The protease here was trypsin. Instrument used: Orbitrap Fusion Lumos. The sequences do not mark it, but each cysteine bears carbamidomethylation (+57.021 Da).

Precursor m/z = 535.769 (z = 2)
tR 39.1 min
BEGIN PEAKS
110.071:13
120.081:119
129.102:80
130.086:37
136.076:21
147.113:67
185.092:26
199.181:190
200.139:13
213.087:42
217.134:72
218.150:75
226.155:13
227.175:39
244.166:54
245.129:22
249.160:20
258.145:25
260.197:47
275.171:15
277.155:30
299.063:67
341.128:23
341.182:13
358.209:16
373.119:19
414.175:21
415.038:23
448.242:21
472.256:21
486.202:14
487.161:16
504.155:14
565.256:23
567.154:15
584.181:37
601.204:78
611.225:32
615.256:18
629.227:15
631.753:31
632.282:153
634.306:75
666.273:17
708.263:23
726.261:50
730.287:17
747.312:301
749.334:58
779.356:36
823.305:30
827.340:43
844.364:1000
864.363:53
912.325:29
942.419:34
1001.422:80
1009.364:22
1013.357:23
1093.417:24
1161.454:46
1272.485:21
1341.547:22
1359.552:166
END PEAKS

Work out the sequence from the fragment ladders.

Charge 2+ and m/z 535.769 put the neutral mass of the precursor at 1069.523 Da.

y fragments, read from the C-terminus, starting with one water and one proton (19.018):
y1 147.113: +128.095 = K
y2 244.166: +97.053 = P
y3 358.209: +114.043 = N
y4 472.256: +114.047 = N
y5 632.282: +160.026 = C(+57.02)
y6 747.312: +115.030 = D
y7 844.364: +97.052 = P
Between the last y ion and the whole peptide (MH+): 226.17 = a mass that would fit L/I + L/I

So far the sequence reads [gap 226.17]PDCNNPK, with masses in place of the unread parts.

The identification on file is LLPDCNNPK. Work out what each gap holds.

LL accounts for the 226.17 gap (calc. 226.168).
The whole peptide comes to 1069.523 Da, against 1069.523 measured.

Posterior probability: 99%
Fragment ions: 844.364 y7 | 747.312 y6 | 199.181 a2 | 632.282 y5 | 129.102 y1-H2O | 601.204 int PDCNN | 147.113 y1 | 244.166 y2 | 827.340 y7-NH3 | 213.087 int PD | 227.175 b2 | 130.086 y1-NH3 | 185.092 int PD-CO | 472.256 y4 | 414.175 y7-NH3++ | 373.119 int PDC | 615.256 y5-NH3 | 730.287 y6-NH3 | 358.209 y3 | 487.161 int PDCN | 486.202 int LPDC | 504.155 int DCNN | 341.182 y3-NH3 | 226.155 y2-H2O